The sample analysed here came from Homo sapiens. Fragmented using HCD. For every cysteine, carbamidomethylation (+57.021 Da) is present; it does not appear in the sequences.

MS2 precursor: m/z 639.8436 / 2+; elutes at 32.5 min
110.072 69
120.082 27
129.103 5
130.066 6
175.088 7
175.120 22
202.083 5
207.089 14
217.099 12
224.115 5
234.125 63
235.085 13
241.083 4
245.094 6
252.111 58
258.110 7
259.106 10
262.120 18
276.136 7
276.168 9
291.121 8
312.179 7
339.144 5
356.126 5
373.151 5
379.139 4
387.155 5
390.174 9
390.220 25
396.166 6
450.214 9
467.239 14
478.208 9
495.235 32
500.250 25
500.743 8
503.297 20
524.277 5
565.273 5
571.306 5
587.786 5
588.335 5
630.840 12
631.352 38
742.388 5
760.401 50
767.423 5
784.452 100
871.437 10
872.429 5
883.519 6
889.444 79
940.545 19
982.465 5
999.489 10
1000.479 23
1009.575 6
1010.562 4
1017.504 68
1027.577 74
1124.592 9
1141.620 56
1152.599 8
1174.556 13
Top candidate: HNSGVPVYLHR
Confidence: confident, 99%
Modified residues: none; Formula: C57H87N19O15; Precursor mass error: +7.6 ppm; Share of listed intensity explained: 46%; Cleavages seen: 8 of 10; Organism: Homo sapiens; Precursor neutral mass: 1277.673 Da; Order not fixed by the main ion series: P6-V7, Y8-L9
Annotated peaks: 110.072 immonium H, 175.120 y1, 202.083 internal-NS, 224.115 a2, 235.085 b2-NH3, 252.111 b2, 259.106 internal-NSG, 312.179 y2, 339.144 b3, 379.139 b4-NH3, 396.166 b4, 467.239 a5, 478.208 b5-NH3, 495.235 b5, 588.335 y4, 630.840 precursor-H2O++, 767.423 y6-NH3, 784.452 y6, 883.519 y7, 940.545 y8, 1027.577 y9, 1124.592 y10-NH3, 1141.620 y10